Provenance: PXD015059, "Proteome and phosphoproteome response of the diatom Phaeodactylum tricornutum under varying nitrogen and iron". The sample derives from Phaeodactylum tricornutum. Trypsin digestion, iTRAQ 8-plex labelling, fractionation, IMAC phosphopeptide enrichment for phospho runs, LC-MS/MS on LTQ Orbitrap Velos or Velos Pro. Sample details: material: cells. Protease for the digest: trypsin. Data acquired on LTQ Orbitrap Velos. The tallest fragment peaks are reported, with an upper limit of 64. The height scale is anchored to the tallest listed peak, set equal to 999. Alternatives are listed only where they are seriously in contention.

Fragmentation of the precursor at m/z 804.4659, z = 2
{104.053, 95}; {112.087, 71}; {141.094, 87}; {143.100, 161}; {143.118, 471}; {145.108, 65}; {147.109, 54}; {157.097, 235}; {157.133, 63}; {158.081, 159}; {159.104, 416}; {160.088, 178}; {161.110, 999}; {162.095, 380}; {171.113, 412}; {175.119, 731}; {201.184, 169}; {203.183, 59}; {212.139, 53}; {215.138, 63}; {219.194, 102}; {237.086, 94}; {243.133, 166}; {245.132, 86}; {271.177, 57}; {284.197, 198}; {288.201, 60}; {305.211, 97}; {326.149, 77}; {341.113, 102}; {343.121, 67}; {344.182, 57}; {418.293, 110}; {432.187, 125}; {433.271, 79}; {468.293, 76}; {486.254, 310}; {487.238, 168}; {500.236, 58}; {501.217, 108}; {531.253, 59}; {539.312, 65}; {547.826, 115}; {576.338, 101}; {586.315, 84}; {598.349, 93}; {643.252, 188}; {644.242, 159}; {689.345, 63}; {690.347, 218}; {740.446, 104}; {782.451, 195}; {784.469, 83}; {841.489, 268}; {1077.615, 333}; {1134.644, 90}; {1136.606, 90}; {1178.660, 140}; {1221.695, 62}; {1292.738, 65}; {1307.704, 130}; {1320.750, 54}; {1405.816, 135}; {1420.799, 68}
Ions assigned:
| m/z | ion |
|---|---|
| 175.119 | y1 |
| 288.201 | y2 |
| 784.469 | y7 |
| 841.489 | y8 |
| 547.826 | y10^2+ |
| 598.349 | y11^2+ |
| 171.113 | b2 |
| 284.197 | b3 |
| 1136.606 | b11 |
| 271.177 | y2-NH3 |
| 1077.615 | y10-NH3 |
| 539.312 | y10-NH3^2+ |
| 1178.660 | y11-NH3 |
| 1307.704 | y12-NH3 |
| 1420.799 | y13-NH3 |
| 143.118 | a2 |
| 344.182 | int. IET |
| 112.087 | immonium R-NH3 |
Best candidate: AVIETPRGPNTIAIR
Confidence in the match: confident, 99%
Modified residues: none | Precursor error: +1.1 ppm | Matched intensity: 34% | Stretches of unproven order: A1-V2, P6-R7, P9-T11, I12-A13